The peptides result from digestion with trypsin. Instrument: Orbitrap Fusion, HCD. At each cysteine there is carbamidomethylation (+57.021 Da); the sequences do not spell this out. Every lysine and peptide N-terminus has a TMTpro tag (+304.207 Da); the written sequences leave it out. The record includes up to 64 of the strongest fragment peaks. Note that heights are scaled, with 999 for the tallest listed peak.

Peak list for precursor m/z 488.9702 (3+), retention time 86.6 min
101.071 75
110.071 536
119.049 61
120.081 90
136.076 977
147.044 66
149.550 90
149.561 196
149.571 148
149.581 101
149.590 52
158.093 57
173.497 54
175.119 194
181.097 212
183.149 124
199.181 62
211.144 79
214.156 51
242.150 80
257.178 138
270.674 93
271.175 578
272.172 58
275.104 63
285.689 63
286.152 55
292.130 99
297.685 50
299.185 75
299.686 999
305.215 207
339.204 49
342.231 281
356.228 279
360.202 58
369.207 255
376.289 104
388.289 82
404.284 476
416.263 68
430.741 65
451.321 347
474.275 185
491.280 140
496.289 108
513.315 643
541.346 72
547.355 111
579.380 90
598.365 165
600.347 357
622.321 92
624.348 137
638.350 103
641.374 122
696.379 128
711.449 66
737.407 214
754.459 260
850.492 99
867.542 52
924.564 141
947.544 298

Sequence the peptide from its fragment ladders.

The uncharged mass of the precursor at m/z 488.9702 (3+) is 1463.889 Da.

y ions: C-terminus first, starting mass water plus a proton (19.018):
y1 175.119: +156.101 = R
y3 416.263: +241.144 = tentatively L/I + Q, order unknown
y4 513.315: +97.052 = P
y5 641.374: +128.059 = Q
y6 754.459: +113.085 = L/I
y7 867.542: +113.083 = L/I
y8 924.564: +57.022 = G
Gap between the last y ion and the whole peptide (MH+): 540.33 = tentatively H + V, after taking off the terminal +304.21, order unknown

b series, read from the N-terminus, starting from a proton (1.007):
b1 404.284: +403.277 = V with the terminal +304.21
b2 541.346: +137.062 = H
b3 598.365: +57.019 = G
b4 711.449: +113.084 = L/I

These singly charged ions give only part of the sequence: VHGLLQP<gap 241.144>R. L stands for leucine or isoleucine, which have the same mass.

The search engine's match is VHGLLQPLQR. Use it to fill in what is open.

LQ accounts for the 241.144 gap (calc. 241.143).
Whole peptide: calculated 1463.890 Da, measured 1463.889.

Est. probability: 99%
Matched peaks: 101.071 -> Q immonium, 110.071 -> H immonium, 158.093 -> y1-17, 175.119 -> y1, 183.149 -> internal PL-28, 211.144 -> internal PL, 214.156 -> internal LQ-28, 242.150 -> internal LQ, 271.175 -> b2(2+), 286.152 -> y2-17, 299.686 -> b3(2+), 305.215 -> intact tag, 339.204 -> internal LQP, 356.228 -> b4(2+), 376.289 -> a1, 404.284 -> b1, 416.263 -> y3, 496.289 -> y4-17, 513.315 -> y4, 541.346 -> b2, 598.365 -> b3, 624.348 -> y5-17, 641.374 -> y5, 711.449 -> b4, 754.459 -> y6, 867.542 -> y7, 924.564 -> y8